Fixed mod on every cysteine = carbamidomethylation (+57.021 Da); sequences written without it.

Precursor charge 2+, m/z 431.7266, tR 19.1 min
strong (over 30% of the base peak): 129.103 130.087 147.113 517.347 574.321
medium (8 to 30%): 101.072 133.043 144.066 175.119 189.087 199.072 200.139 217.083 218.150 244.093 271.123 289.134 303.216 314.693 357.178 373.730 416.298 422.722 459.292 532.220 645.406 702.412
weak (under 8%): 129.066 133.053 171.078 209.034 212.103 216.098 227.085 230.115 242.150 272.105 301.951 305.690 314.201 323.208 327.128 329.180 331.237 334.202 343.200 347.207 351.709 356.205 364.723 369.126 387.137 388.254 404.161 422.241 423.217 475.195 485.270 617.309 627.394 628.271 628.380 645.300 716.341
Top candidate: CKDAGLAK, 99%
Modified residues: only the fixed ones
Elemental formula: C35H63N11O12S
Error: +0.9 ppm
Bonds covered: 7 of 7
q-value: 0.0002
Measured neutral mass: 861.439 Da
Order not shown by the fragments: none
Matched peaks:
* 129.10 = y1-H2O
* 130.09 = y1-NH3
* 133.04 = a1
* 147.11 = y1
* 200.14 = y2-H2O
* 218.15 = y2
* 242.15 = internal-AGL
* 244.09 = internal-DAG
* 271.12 = b2-H2O
* 272.11 = b2-NH3
* 289.13 = b2
* 331.24 = y3
* 343.20 = y7-NH3^2
* 351.71 = y7^2
* 357.18 = internal-DAGL
* 387.14 = b3-NH3
* 388.25 = y4
* 404.16 = b3
* 422.72 = prec-H2O^2
* 423.22 = prec-NH3^2
* 459.29 = y5
* 475.20 = b4
* 532.22 = b5
* 574.32 = y6
* 617.31 = a6
* 628.27 = b6-NH3
* 645.30 = b6
* 702.41 = y7
* 716.34 = b7

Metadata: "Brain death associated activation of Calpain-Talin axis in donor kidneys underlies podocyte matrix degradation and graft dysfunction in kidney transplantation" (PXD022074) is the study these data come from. Organism(s): Homo sapiens. Conditions of this sample: run type: fraction series; material: kidney cortex biopsy, pooled; fraction: gel slice 16. The enzyme used for digestion was trypsin. Note that the instrument was Q Exactive HF.